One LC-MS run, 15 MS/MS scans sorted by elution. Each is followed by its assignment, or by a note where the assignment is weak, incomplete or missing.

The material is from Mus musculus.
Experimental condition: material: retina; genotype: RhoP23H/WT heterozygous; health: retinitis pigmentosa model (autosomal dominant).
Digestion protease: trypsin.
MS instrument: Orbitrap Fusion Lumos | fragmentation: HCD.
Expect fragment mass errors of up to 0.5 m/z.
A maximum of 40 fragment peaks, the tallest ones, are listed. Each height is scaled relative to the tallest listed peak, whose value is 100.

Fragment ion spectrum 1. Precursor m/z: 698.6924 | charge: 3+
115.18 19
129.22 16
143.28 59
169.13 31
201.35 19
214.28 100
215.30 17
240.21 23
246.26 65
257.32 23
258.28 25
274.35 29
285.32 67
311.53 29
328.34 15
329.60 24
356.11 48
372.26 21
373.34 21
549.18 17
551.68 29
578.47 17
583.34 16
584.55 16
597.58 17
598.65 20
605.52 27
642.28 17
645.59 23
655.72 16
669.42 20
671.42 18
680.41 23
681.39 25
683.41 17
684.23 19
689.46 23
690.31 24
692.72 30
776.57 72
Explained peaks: 240.21: y4^2, 578.47: y5, 605.52: y12^2, 683.41: y13^2, 776.57: y15^2, 143.28: b2, 214.28: b3, 285.32: b4, 356.11: b5, 645.59: b15^2, 115.18: a2, 257.32: a4, 692.72: precursor-18^3
Possible identities:
  AAAAAADGERPGPGPLLVGC[Carbamidomethyl]SR isolated at M+1, 90%
Calculated monoisotopic mass: 2092.0484 Da
Bond coverage: 10 of 21
From protein: FMR1 autosomal homolog 2 (Fxr2, A0A991EKZ2)
Observed mass: 2093.055 Da (M+1 peak)

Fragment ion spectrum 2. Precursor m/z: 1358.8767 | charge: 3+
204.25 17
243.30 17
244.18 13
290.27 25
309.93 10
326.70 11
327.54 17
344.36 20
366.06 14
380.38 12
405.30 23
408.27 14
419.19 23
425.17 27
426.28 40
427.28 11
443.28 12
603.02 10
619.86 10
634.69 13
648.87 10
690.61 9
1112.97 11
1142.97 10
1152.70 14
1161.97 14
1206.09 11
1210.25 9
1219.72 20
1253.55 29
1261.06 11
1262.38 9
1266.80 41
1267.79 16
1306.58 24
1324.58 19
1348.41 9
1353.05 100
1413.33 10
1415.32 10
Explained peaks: 405.30: y3, 1266.80: y10, 690.61: y11^2, 1413.33: y24^2, 243.30: b2, 344.36: b3, 443.28: b4, 426.28: b4-17, 1219.72: a10, 427.28: b4-17 M+1, 1267.79: y10 M+1
Possible identities:
  QNTVC[Carbamidomethyl]EEC[Carbamidomethyl]PEGTYSDEANHVDPC[Carbamidomethyl]LPC[Carbamidomethyl]TVC[Carbamidomethyl]EDTER isolated at M+3, 70%
  QNTVC[Carbamidomethyl]EEC[Carbamidomethyl]PEGTYSDEAN[Deamidated]HVDPC[Carbamidomethyl]LPC[Carbamidomethyl]TVC[Carbamidomethyl]EDTER isolated at M+2, 20%
The extra dalton could be deamidation or an isotope peak.
From protein: Tumor necrosis factor receptor superfamily member 16 (Ngfr, Q9Z0W1)
Observed mass: 4073.608 Da (M+3 peak)

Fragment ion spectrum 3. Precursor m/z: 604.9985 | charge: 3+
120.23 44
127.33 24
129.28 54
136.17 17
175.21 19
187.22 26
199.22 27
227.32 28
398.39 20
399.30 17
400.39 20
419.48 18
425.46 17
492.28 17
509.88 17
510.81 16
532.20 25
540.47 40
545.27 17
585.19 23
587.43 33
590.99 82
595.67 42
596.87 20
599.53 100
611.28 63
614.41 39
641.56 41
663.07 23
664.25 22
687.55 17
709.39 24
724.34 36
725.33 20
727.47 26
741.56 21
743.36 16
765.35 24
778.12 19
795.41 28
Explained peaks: 175.21: y1, 540.47: y4, 611.28: y5, 724.34: y6, 795.41: y7, 743.36: y14^2, 509.88: b10^2, 545.27: b11^2, 398.39: y7^2 or b4-18, 425.46: b13^3 or y3, 725.33: y6 M+1
Possible identities:
  KLSSAMSAAK[Carbamyl]AIADHIR, 85%
  none of these, 15%
Calculated monoisotopic mass: 1811.9676 Da
Bond coverage: 6 of 16
From protein: Malate dehydrogenase, cytoplasmic (Mdh1, P14152)
Observed mass: 1811.974 Da

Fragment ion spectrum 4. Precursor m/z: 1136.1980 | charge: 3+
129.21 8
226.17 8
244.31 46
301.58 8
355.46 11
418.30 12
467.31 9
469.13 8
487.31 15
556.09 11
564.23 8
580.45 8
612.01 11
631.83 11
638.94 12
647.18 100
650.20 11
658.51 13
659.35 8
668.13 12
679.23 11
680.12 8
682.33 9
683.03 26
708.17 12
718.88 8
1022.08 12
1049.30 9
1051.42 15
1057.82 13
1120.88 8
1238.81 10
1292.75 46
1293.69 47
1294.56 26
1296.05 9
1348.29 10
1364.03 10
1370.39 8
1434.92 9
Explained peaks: 244.31: y2, 1292.75: y12, 647.18: y12^2, 1364.03: y13, 1434.92: y14, 418.30: b4, 668.13: b6, 564.23: b10^2, 1022.08: b19^2, 1057.82: b20^2, 129.21: y1-18, 226.17: y2-18, 487.31: b5-18, 650.20: b6-18, 1293.69: y12 M+1
Possible identities:
  DSNTSYTETKDPSC[Carbamidomethyl]GQEAAAPSGPQLQVLEPK isolated at M+1, 75%
  DSNTSYTETKDPSC[Carbamidomethyl]GQ[Deamidated]EAAAPSGPQLQVLEPK, 10%
  none of these, 15%
The extra dalton could be deamidation or an isotope peak.
From protein: Apoptotic chromatin condensation inducer in the nucleus (Acin1, Q9JIX8)
Observed mass: 3405.572 Da (M+1 peak)

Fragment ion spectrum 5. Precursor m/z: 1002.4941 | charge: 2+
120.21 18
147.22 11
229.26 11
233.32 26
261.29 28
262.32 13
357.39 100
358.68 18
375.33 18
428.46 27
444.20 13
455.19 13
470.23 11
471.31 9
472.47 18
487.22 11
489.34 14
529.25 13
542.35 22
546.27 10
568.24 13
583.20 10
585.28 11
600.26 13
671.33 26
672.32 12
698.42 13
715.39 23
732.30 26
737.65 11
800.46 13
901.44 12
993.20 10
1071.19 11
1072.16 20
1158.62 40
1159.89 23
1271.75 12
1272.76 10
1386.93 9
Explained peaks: 147.22: y1, 357.39: y3, 428.46: y4, 542.35: y5, 671.33: y6, 800.46: y7, 901.44: y8, 1158.62: y11, 1271.75: y12, 1386.93: y13, 261.29: b2, 375.33: b3, 489.34: b4, 546.27: b5, 732.30: b7, 472.47: b4-17, 529.25: b5-17, 600.26: b6-17, 715.39: b7-17, 233.32: a2, 993.20: precursor-18^2, 120.21: imm(F), 672.32: y6 M+1, 1272.76: y12 M+1
Possible identities:
  IFNNGADLSGITEENAPLK isolated at M+1, 80%
  none of these, 20%
Observed mass: 2002.974 Da (M+1 peak)

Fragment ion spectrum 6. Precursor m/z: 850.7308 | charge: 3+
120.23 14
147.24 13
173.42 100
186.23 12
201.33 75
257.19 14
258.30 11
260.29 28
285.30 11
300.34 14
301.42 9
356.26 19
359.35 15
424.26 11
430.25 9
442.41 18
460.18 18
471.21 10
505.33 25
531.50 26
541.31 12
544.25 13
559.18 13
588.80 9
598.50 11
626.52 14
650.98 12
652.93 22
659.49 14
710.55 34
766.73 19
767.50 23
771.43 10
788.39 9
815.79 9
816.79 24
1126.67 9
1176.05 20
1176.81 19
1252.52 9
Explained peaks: 147.24: y1, 260.29: y2, 359.35: y3, 659.49: y6, 788.39: y7, 201.33: b2, 300.34: b3, 173.42: a2, 120.23: imm(F)
Possible identities:
  SIVNNGHSFNVEFDDSQ[Deamidated]DNAVLK, 60%
  SIVNN[Deamidated]GHSFNVEFDDSQDNAVLK, 15%
  SIVNNGHSFNVEFDDSQDN[Deamidated]AVLK, 5%
  none of these, 20%
Positional isomers that this scan does not fully resolve.
Observed mass: 2549.171 Da

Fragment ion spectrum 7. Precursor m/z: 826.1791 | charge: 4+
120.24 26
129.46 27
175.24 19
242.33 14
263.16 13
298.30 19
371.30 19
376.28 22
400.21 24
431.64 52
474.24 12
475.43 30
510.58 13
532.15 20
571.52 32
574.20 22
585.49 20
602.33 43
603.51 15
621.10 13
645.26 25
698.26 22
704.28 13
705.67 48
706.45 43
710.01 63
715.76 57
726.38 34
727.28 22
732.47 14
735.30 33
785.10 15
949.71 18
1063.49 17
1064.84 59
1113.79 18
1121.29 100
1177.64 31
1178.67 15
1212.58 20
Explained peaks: 175.24: y1, 602.33: y4, 715.76: y5, 949.71: y7, 475.43: y7^2, 532.15: y8^2, 242.33: b2, 371.30: b3, 571.52: b11^2, 621.10: b12^2, 710.01: b21^3, 585.49: y4-17, 1113.79: a11, 120.24: imm(F), 603.51: y4 M+1
Possible identities:
  KIEPELEGSSAVTSHDSSTNGLISFIK[Carbamyl]QQR, 35%
  none of these, 65%
Observed mass: 3300.687 Da

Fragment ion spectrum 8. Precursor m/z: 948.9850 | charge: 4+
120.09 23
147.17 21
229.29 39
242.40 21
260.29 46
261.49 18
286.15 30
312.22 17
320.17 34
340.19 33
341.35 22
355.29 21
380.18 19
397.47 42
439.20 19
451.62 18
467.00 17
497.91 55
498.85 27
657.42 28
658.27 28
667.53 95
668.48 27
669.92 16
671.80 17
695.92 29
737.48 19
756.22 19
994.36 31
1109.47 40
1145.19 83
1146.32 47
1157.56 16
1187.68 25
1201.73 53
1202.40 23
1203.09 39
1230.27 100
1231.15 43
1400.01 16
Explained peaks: 147.17: y1, 994.36: y9, 497.91: y9^2, 667.53: y13^2, 695.92: y14^2, 1109.47: y33^3, 320.17: b3, 467.00: b4, 1145.19: b22^2, 1201.73: b23^2, 1230.27: b24^2, 1400.01: b28^2, 439.20: a4, 120.09: imm(F)
Possible identities:
  GDFFPPERPQQLPHGLGGIGMGLGPGGQPIDANHLSK isolated at M+1, 60%
  none of these, 40%
Observed mass: 3791.911 Da (M+1 peak)

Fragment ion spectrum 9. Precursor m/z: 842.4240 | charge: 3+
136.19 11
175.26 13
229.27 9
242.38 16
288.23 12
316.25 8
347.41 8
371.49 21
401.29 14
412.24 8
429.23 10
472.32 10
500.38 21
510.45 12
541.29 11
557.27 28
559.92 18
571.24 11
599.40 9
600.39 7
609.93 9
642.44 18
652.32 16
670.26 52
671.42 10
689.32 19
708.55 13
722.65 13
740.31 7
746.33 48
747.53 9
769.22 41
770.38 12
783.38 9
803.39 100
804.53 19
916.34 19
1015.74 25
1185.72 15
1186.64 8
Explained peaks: -
Possible identities: not identified
Observed mass: 2524.250 Da

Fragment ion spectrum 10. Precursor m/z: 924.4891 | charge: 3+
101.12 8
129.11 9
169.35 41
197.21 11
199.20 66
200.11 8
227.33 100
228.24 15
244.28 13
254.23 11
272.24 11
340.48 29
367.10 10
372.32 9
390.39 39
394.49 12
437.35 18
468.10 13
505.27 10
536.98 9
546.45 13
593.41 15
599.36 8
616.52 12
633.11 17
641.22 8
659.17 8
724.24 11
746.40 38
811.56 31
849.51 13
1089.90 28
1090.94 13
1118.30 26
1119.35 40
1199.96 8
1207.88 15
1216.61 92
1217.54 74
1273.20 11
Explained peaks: 390.39: y4, 505.27: y5, 746.40: y7, 641.22: y11^2, 1089.90: y20^2, 1118.30: y21^2, 811.56: y23^3, 227.33: b2, 340.48: b3, 437.35: b4, 593.41: b6, 129.11: y1-18, 372.32: y4-18, 199.20: a2, 633.11: y6 or y16^3
Possible identities:
  LILPVGPAGGNQMLEQYDKLQDGSVK isolated at M+1, 40%
  LILPVGPAGGNQMLEQ[Deamidated]YDKLQDGSVK, 30%
  LILPVGPAGGN[Deamidated]QMLEQYDKLQDGSVK, 10%
  LILPVGPAGGNQ[Deamidated]MLEQYDKLQDGSVK, 5%
  none of these, 15%
From protein: Protein-L-isoaspartate(D-aspartate) O-methyltransferase (Pcmt1, P23506)
Observed mass: 2770.445 Da (M+1 peak)

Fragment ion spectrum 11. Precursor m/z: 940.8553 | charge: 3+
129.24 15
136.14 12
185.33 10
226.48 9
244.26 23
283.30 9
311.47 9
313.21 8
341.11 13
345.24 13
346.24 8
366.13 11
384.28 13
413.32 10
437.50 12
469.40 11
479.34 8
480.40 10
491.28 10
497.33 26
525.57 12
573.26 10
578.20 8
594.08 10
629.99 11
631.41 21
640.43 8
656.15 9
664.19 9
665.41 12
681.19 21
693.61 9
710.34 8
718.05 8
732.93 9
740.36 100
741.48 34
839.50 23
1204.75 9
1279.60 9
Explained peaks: 244.26: y2, 740.36: y7, 839.50: y8, 341.11: b3, 640.43: b6, 631.41: b12^2, 681.19: b13^2, 710.34: b7-17, 313.21: a3, 384.28: a4, 497.33: a5, 1204.75: b11 or y22^2, 1279.60: b24-18^2 or y12-17, 136.14: imm(Y), 741.48: y7 M+1
Possible identities:
  VLQAIDSIHQVGVYC[Carbamidomethyl]LALVPANTLPK isolated at M+1, 85%
  none of these, 15%
Calculated monoisotopic mass: 2818.5415 Da
Bond coverage: 7 of 25
Observed mass: 2819.544 Da (M+1 peak)

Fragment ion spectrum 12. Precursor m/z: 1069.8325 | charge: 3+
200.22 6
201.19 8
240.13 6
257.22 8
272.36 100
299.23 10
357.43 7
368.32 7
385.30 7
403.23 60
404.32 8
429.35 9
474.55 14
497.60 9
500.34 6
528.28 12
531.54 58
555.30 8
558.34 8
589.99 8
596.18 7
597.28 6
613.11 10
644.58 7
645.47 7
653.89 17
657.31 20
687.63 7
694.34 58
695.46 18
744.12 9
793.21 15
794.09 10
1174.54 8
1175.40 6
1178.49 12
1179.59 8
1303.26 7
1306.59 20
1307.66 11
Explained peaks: 272.36: y2, 403.23: y3, 474.55: y4, 531.54: y5, 694.34: y6, 1178.49: y10, 589.99: y10^2, 1306.59: y11, 653.89: y11^2, 528.28: b5, 657.31: b6, 1174.54: b11, 385.30: y3-18, 500.34: a5, 793.21: y7 or b15-18^2, 404.32: y3 M+1, 695.46: y6 M+1, 1175.40: b11 M+1, 1179.59: y10 M+1, 1307.66: y11 M+1
Possible identities:
  VAEDLESEGLMAEEVQ[Deamidated]AVQQQEVYGAMPR, 45%
  VAEDLESEGLMAEEVQAVQQQEVYGAMPR isolated at M+1, 35%
  none of these, 20%
Observed mass: 3206.476 Da

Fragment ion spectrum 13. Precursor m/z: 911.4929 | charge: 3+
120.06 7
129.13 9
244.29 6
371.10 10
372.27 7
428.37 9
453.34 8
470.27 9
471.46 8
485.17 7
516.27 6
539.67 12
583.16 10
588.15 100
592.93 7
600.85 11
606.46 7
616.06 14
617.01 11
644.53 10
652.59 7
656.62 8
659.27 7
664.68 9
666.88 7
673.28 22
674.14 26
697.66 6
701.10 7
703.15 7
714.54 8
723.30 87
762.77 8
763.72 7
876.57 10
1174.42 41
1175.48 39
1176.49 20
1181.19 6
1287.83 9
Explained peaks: 539.67: y9^2, 1174.42: y10, 588.15: y10^2, 1287.83: y11, 644.53: y11^2, 244.29: b2, 723.30: b12^2, 129.13: y1-18, 428.37: y4-18, 656.62: y6-17, 453.34: b4-18, 664.68: b11-18^2, 673.28: y6 or b11^2, 876.57: b7 or b15^2, 120.06: imm(F)
Possible identities:
  KDQVEYLVQQNVIPPFC[Carbamidomethyl]NLLSVK isolated at M+1, 50%
  KDQVEYLVQQN[Deamidated]VIPPFC[Carbamidomethyl]NLLSVK, 15%
  KDQVEYLVQQNVIPPFC[Carbamidomethyl]N[Deamidated]LLSVK, 10%
  KDQVEYLVQ[Deamidated]QNVIPPFC[Carbamidomethyl]NLLSVK, 5%
  none of these, 20%
Observed mass: 2731.457 Da (M+1 peak)

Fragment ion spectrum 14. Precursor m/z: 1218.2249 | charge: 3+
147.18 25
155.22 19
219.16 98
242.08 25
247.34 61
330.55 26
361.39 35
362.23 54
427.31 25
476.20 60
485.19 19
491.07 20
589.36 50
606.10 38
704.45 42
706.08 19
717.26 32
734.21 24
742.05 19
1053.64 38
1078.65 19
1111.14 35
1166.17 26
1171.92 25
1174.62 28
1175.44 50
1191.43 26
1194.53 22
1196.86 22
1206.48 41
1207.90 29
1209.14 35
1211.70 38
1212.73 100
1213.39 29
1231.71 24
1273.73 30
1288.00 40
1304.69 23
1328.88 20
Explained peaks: 147.18: y1, 361.39: y3, 476.20: y4, 589.36: y5, 704.45: y6, 1078.65: y9, 1191.43: y10, 1209.14: y21^2, 1273.73: y22^2, 247.34: b2, 362.23: b3, 491.07: b4, 606.10: b5, 734.21: b6, 1231.71: b21^2, 1288.00: b22^2, 219.16: a2, 717.26: b6-17 or y12^2, 1174.62: b20^2 or y10-17
Possible identities:
  M[Oxidation]VDEDQDEEEEKDSILGQLQNLQ[Deamidated]NMDLDTIK, 45%
  M[Oxidation]VDEDQDEEEEKDSILGQLQNLQN[Deamidated]MDLDTIK, 40%
  M[Oxidation]VDEDQDEEEEKDSILGQLQNLQNMDLDTIK isolated at M+1, 5%
From protein: Complexin-4 (Cplx4, Q80WM3)
Observed mass: 3651.653 Da

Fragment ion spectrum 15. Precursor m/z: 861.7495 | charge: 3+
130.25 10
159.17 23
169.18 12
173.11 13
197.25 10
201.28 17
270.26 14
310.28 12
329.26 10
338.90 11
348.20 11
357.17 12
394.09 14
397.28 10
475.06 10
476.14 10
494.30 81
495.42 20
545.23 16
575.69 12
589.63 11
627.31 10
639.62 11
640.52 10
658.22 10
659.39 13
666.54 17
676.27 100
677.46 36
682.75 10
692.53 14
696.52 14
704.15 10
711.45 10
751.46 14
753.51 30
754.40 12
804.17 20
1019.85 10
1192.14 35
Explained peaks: -
Possible identities: unidentified
Observed mass: 2582.227 Da